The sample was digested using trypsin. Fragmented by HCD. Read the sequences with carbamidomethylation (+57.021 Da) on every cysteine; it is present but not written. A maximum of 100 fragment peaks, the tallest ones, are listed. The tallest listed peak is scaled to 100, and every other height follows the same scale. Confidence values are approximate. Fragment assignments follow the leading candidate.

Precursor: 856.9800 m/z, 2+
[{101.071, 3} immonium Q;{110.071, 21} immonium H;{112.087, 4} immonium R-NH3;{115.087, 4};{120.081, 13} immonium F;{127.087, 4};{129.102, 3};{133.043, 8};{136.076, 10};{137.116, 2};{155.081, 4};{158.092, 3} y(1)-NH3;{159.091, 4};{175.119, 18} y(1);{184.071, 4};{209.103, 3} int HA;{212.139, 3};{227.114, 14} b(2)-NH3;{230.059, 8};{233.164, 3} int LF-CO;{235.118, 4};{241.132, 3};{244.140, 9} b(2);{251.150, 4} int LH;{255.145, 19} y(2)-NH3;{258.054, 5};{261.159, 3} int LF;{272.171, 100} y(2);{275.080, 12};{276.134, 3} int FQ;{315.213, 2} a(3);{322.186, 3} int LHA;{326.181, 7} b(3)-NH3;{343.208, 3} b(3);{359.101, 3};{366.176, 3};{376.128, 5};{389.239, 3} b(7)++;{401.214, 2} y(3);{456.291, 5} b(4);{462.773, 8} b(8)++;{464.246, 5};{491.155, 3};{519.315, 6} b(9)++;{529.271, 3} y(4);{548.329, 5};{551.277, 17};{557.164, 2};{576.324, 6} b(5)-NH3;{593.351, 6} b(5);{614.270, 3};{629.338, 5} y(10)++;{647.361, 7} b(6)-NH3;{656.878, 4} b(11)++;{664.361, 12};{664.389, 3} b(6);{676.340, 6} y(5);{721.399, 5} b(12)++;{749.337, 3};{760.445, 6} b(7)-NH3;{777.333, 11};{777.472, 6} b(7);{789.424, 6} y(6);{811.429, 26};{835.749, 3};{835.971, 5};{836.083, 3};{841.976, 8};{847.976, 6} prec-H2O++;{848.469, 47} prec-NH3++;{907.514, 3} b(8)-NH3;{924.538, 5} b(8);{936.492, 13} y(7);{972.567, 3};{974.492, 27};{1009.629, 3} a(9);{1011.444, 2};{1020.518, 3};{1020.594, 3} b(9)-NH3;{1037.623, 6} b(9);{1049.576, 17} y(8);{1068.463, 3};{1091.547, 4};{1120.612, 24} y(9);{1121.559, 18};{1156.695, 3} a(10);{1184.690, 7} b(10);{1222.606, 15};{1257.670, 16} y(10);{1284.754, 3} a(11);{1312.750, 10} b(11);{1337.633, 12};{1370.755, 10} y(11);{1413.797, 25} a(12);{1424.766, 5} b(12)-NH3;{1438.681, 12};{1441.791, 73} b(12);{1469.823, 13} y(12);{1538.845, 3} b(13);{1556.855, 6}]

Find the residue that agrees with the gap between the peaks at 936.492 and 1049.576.
The difference is 113.084, which corresponds to leucine or isoleucine (L/I), residue mass 113.084.

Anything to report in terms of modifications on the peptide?
No, nothing to report.

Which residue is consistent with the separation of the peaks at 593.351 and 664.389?
The match is alanine (A): gap 71.038, residue mass 71.037.

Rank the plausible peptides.
SRVLHALFLFQEPR
Match probability: 99%

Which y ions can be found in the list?
y1, y2, y3, y4, y5, y6, y7, y8, y9, y10, y11 and y12.

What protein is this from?
Protein TASOR (TASOR, Q9UK61), residues 487 to 500.

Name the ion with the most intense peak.
The m/z 272.171 peak is y(2), meaning the last 2 residues (PR), charge 1+.

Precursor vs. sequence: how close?
Computed m/z 856.9834, giving -3.9 ppm error.